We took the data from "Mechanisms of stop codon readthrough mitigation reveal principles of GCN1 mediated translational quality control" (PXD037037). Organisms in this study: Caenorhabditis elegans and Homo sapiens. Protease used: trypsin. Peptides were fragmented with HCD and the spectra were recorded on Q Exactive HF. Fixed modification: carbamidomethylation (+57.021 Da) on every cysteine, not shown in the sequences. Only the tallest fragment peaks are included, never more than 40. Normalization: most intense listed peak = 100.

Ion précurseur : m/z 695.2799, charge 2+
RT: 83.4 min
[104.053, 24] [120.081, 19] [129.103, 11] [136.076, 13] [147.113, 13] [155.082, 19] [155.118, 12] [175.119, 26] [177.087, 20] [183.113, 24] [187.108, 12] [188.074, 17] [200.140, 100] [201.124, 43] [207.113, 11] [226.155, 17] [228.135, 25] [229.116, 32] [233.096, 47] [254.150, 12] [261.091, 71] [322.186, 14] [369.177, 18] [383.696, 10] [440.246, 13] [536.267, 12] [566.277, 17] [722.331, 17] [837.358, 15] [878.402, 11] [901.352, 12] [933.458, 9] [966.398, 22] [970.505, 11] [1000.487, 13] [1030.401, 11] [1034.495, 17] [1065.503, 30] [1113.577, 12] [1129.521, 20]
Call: MEVEDGM[Oxidation]MEFR
Confidence: weak
Other possibilities: MEVEDGMM[Oxidation]EFR - weak
Localization is not certain.
Protein: Nematode cuticle collagen N-terminal domain-containing protein (col-140, Q19813)
Location: 35-45
Measured neutral mass: 1388.545 Da
Marked peaks for the first candidate: 175.119 y1, 322.186 y2, 901.352 y7, 1030.401 y8, 261.091 b2, 722.331 y6-CH4SO, 837.358 y7-CH4SO, 966.398 y8-CH4SO, 233.096 a2, 104.053 imm. M, 120.081 imm. F